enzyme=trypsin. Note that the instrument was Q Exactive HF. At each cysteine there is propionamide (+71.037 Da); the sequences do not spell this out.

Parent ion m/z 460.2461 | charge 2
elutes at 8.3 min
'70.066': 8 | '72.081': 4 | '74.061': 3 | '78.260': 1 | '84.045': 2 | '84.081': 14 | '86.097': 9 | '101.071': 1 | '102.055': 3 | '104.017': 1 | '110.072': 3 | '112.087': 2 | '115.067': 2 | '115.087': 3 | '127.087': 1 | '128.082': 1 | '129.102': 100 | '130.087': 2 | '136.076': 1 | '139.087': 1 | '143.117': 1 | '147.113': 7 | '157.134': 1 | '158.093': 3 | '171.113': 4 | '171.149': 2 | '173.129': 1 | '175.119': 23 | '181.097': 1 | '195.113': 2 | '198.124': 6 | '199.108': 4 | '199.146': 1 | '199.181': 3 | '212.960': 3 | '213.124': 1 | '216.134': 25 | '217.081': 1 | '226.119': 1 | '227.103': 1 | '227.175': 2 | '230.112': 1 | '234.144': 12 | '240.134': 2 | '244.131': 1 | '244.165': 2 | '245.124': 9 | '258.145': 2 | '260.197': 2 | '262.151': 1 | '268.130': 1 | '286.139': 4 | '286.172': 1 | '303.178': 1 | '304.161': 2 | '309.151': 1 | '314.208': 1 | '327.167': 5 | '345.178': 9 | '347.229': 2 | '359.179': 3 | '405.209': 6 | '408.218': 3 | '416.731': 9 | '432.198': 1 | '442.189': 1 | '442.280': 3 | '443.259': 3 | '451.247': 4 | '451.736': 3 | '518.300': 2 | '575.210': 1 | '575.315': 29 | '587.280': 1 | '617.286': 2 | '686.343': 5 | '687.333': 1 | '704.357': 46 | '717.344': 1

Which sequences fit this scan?
SKEGLTER
Conf.: 0.99
Close rivals: -

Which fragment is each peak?
imm. T (74.061); imm. E-H2O (84.045); imm. K-NH3 (84.081); imm. L/I (86.097); imm. E (102.055); imm. R-NH3 (112.087); internal GL-CO (143.117); y1-NH3 (158.093); internal GL (171.113); y1 (175.119); b2-H2O (198.124); b2-NH3 (199.108); b2 (216.134); b5^2 (258.145); y2 (304.161); b3-H2O (327.167); b3 (345.178); y3 (405.209); y7-NH3^2 (408.218); y7^2 (416.731); prec-NH3^2 (451.736); y5 (575.315); y6-H2O (686.343); y6-NH3 (687.333); y6 (704.357)

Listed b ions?
b2, b3 and b5.

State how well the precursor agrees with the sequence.
That is an error of +0.6 ppm, since the calculated m/z is 460.2458.

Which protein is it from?
Lysine--tRNA ligase (KARS1, F1MMK8), residues 658 to 665; number of other genes with the same peptide: 1.